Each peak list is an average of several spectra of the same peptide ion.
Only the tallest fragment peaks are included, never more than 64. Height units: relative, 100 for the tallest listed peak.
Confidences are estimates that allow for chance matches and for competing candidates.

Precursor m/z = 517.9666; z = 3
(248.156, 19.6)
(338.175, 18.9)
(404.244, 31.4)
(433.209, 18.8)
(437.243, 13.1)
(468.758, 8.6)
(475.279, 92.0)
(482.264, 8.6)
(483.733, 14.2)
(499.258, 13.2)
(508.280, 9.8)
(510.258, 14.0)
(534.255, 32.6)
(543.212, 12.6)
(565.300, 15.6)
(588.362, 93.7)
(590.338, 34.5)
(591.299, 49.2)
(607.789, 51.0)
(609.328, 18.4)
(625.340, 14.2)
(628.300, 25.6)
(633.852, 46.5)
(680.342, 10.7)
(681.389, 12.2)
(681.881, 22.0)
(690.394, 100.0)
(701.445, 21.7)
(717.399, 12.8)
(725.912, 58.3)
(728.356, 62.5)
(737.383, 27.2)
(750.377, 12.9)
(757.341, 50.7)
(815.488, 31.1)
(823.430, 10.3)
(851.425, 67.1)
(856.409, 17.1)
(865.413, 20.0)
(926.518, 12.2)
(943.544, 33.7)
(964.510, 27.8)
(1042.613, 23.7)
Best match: TAISHVQNLIAGVTK - 99%
Modifications: none | Molecular formula: C68H118N20O21 | Calculated monoisotopic mass: 1550.8780 Da | Intensity explained: 67% | Bonds covered: 12 of 14 | Order not fixed by the main ion series: G12-V13, T14-K15
Explained peaks: 248.156 is y2; 404.244 is y4; 475.279 is y5; 588.362 is y6; 701.445 is y7; 815.488 is y8; 943.544 is y9; 1042.613 is y10; 590.338 is y11^2; 633.852 is y12^2; 690.394 is y13^2; 725.912 is y14^2; 510.258 is b5; 609.328 is b6; 737.383 is b7; 851.425 is b8; 964.510 is b9; 926.518 is y9-NH3; 625.340 is y12-NH3^2; 681.389 is y13-H2O^2; 681.881 is y13-NH3^2; 717.399 is y14-NH3^2; 482.264 is a5; 823.430 is a8; 338.175 is internal ISH; 437.243 is internal ISHV

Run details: Sample from Zea mays. Fragmentation | CID.